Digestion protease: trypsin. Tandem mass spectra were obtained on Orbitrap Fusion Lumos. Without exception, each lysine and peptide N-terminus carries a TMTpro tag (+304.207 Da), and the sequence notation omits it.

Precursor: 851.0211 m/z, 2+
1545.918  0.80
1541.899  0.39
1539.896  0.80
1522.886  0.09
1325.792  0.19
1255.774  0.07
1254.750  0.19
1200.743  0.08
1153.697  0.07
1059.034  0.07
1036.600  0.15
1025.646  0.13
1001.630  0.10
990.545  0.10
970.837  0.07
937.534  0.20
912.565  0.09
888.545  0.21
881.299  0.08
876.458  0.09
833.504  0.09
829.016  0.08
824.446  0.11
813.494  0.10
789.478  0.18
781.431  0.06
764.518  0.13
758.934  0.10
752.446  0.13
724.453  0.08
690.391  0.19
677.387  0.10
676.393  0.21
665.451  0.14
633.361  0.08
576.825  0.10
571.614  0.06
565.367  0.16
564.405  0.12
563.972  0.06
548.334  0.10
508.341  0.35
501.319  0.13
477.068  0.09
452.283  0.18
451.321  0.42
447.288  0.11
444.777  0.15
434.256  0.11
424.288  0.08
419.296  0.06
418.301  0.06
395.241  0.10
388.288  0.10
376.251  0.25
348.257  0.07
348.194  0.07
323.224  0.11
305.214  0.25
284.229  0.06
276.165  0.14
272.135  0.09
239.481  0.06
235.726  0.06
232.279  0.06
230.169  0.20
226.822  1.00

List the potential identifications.
AATQLVIAQVLNR
Confidence: 99%

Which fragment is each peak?
305.214	cleaved tag
376.251	b1
888.545	b6
676.393	b4
1325.792	y12
1254.750	y11
789.478	b5
1025.646	y9
501.319	y4
447.288	b2
1001.630	b7
548.334	b3
813.494	y7
912.565	y8
272.135	y2-NH3
348.257	a1
1153.697	y10
419.296	a2

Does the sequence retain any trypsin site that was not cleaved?
No, none.

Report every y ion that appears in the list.
y4, y7, y8, y9, y10, y11 and y12.

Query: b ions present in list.
b1, b2, b3, b4, b5, b6 and b7.